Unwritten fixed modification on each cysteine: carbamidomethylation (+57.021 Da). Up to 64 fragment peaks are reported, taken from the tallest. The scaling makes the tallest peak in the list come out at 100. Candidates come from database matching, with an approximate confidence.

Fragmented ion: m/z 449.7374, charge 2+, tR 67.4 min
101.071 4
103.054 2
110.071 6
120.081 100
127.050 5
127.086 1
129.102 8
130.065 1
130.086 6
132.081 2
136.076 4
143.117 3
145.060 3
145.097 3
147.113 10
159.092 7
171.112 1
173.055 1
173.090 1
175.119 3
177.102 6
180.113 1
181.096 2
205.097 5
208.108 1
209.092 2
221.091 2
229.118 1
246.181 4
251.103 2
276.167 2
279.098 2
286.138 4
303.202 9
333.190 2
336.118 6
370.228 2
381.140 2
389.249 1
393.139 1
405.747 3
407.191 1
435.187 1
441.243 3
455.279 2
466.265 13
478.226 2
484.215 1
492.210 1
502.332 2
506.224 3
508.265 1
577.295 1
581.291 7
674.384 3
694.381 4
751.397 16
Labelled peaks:
y1 +K 147.113
y2 +V 246.181
y3 +G 303.202
y4 +Y 466.265
y5 +D 581.291
y6 +I 694.381
y7 +G 751.397
b2 +FG 205.097
y1-H2O 129.102
y1-NH3 130.086
a2 177.102
internal GI-CO 143.117
internal GI 171.112
internal YG 221.091
internal ID 229.118
internal DY-CO 251.103
internal DY 279.098
internal GID 286.138
internal DYG 336.118
internal DYGV 435.187
imm(F) 120.081
imm(Y) 136.076
Call: FGIDYGVK
Confidence: 99%
Next best: -
PTMs: none
Theoretical neutral mass: 897.4596 Da
Backbone bonds with an ion: 7 of 7
Protein match: Polyprenyl-pyrophosphate binding protein (yceI, Q1LJ50)
Specificity: one end was not made by the enzyme

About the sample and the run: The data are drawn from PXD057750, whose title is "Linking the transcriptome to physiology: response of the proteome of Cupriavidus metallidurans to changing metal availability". The sample under study is from Cupriavidus metallidurans CH34. Ultrasonication, ultracentrifugation into soluble and membrane fractions, SP3 digestion with trypsin/Lys-C, C18 cleanup; 180 min nanoLC gradient, Orbitrap Exploris 480 with FAIMS, label-free. Conditions of this sample: medium: Tris-buffered mineral salt medium with sodium gluconate. Peptides were generated by digestion with trypsin. Mass spectrometer: Orbitrap Exploris 480. Fragmentation method: HCD.